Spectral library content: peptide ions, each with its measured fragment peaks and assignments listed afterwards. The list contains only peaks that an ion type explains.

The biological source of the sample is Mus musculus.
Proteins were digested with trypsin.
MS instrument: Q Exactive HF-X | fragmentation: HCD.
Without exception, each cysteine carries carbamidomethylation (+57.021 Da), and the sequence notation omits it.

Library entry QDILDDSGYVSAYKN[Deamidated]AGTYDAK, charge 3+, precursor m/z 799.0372
101.072: 17 = a1; 129.103: 78 = y1-H2O; 130.087: 14 = y1-NH3; 136.076: 39 = imm. Y; 147.113: 38 = y1;
200.140: 9 = y2-H2O; 201.123: 13 = y2-NH3; 216.098: 14 = a2; 218.151: 77 = y2; 226.083: 29 = b2-H2O;
227.066: 25 = b2-NH3; 229.119: 11 = int. DI; 244.093: 82 = b2; 329.183: 10 = a3; 333.179: 12 = y3;
339.166: 14 = b3-H2O; 340.149: 30 = b3-NH3; 344.147: 8 = int. LDD; 357.177: 53 = b3; 423.154: 9 = int. DSGY;
453.236: 13 = b4-NH3; 496.241: 7 = y4; 566.272: 9 = y10++; 567.279: 12 = b5-H2O; 636.302: 7 = y6-H2O;
645.304: 20 = y12++; 654.312: 17 = y6; 682.311: 11 = b6-H2O; 694.842: 16 = y13++; 725.350: 29 = y7;
776.378: 8 = y14++; 793.035: 66 = precursor-H2O+++; 804.883: 22 = y15++; 826.354: 9 = b8-H2O; 826.874: 7 = b15-H2O++;
827.371: 8 = b15-NH3++; 840.375: 32 = y8; 848.399: 39 = y16++; 897.410: 7 = y17-NH3++; 905.910: 51 = y17++;
954.420: 12 = y18-H2O++; 963.426: 100 = y18++; 968.463: 21 = y9; 989.427: 24 = b9-H2O; 1010.967: 8 = y19-H2O++;
1011.474: 11 = y19-H2O++ iso1; 1019.969: 68 = y19++; 1076.502: 24 = y20++; 1080.471: 12 = b20-H2O++; 1088.488: 8 = b10-H2O;
1131.539: 21 = y10; 1134.017: 11 = y21++; 1202.563: 17 = y11; 1289.606: 41 = y12; 1388.659: 15 = y13
Confidence: 0.99